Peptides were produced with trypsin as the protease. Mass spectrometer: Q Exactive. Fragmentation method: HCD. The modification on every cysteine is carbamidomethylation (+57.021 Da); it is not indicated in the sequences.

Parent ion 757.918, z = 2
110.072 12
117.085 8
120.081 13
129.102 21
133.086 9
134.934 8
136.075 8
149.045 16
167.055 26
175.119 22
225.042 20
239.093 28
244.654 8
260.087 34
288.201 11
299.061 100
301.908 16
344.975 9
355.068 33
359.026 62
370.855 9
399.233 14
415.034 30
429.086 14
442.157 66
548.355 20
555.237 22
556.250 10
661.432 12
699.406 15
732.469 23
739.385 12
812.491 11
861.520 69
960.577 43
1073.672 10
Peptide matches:
#1 (-17.03)-QASGDLVEAIFLLR (prob. 0.99)
PTMs: cyclisation to pyroglutamate on the N-terminus; Chemical formula: C69H111N17O21; Theoretical neutral mass: 1513.8140 Da; Intensity explained: 41%; Bonds covered: 8 of 13; Observed mass: 1513.821 Da; Order taken from the database: Q1-D5, F11-L12
Peak labels: F immonium at 120.081; y1+ at 175.119; internal SGD at 260.087; y2+ at 288.201; b5+ at 442.157; y4+ at 548.355; b6+ at 555.237; y5+ at 661.432; y6+ at 732.469; y7+ at 861.520; y8+ at 960.577; y9+ at 1073.672